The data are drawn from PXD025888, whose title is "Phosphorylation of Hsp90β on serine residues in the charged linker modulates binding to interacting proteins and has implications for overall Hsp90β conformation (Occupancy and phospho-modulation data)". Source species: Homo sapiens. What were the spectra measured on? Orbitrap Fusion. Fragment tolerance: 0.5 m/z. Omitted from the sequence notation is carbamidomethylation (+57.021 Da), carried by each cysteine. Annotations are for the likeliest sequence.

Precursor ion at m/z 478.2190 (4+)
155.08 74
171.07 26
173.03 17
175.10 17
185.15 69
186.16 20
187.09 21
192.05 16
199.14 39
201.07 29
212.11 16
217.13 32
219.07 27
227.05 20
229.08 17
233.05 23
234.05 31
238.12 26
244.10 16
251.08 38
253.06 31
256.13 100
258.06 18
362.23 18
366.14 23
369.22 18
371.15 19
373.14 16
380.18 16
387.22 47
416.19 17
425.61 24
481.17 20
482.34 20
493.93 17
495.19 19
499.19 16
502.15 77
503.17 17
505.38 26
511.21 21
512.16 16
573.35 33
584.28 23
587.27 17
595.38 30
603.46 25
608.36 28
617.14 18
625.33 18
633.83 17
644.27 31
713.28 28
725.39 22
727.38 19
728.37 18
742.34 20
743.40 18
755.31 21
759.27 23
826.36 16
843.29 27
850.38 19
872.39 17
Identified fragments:
155.08	y1 +K(+8.01)
256.13	y2 +T
387.22	y3 +M
502.15	y4 +D
573.35	y5 +A
644.27	y6 +A
759.27	y7 +D
872.39	y8 +L
505.38	y9^2 +H
251.08	b2 +NK(+8.01)
380.18	b3 +E
495.19	b4 +D
633.83	b10^2
238.12	y2-18
234.05	b2-17
503.17	y4 13C
Rank 1: NK(+8.01)EDQYDHLDAADMTK(+8.01)
Reliability: firm
PTMs: a heavy SILAC label on K2 and a heavy SILAC label on K16 | Chemical formula: C66[13C]12H120N18[15N]4O31S | Theoretical neutral mass: 1908.8495 Da | Species: Homo sapiens | Neutral mass: 1908.847 Da